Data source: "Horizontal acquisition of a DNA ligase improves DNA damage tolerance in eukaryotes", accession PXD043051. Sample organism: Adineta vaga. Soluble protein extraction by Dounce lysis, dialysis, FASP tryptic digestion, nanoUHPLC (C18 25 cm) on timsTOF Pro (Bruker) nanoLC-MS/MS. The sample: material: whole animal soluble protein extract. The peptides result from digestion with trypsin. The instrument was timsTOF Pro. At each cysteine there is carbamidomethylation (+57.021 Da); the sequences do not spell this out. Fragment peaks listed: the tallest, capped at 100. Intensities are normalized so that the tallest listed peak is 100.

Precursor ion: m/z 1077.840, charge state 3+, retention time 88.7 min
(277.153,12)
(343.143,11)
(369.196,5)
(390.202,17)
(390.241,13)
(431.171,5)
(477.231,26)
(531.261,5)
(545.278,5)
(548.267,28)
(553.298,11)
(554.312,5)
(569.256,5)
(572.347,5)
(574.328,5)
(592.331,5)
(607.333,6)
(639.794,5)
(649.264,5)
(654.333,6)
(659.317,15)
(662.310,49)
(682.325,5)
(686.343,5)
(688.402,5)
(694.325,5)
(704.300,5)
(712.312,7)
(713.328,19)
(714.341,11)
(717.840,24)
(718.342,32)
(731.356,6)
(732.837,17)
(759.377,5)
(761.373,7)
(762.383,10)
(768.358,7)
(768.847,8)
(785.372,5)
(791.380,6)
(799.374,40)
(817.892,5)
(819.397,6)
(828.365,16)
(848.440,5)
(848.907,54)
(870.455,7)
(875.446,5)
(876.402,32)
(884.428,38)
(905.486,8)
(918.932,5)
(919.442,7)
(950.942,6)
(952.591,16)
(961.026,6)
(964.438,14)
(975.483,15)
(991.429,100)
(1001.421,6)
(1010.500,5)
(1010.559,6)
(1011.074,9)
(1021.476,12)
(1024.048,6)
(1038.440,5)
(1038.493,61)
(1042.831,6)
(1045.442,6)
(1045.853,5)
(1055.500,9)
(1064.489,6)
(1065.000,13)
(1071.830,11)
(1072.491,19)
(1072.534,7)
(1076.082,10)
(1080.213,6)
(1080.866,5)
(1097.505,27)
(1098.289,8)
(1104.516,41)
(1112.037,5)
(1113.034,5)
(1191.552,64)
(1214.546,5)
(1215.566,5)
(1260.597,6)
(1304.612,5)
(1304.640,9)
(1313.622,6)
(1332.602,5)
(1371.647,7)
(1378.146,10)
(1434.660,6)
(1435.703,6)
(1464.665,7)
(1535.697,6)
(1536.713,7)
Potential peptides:
  YLIYCDPLPNNAYVACLSIDDVNASDAGK	firm
Chemical formula: C141H215N35O48S2
Bond coverage: 20 of 28
Measured neutral mass: 3230.498 Da
Stretches of unproven order: Y1-L2, P7-L8, P9-A12, D26-K29
Annotated peaks: 277.153 [b2]; 390.202 [y4]; 390.241 [b3]; 477.231 [y5]; 548.267 [y6]; 553.298 [b4]; 659.317 [internal-PNNAYV]; 662.310 [y7]; 713.328 [b5]; 732.837 [y14++]; 761.373 [y8]; 768.358 [y15++]; 817.892 [y16++]; 828.365 [b6]; 876.402 [y9]; 991.429 [y10]; 1010.500 [a8]; 1038.493 [b8]; 1071.830 [prec-H2O+++]; 1097.505 [y21++]; 1104.516 [y11]; 1191.552 [y12]; 1304.640 [y13]; 1434.660 [b12]; 1464.665 [y14]; 1535.697 [y15]; 1536.713 [y15 isotope]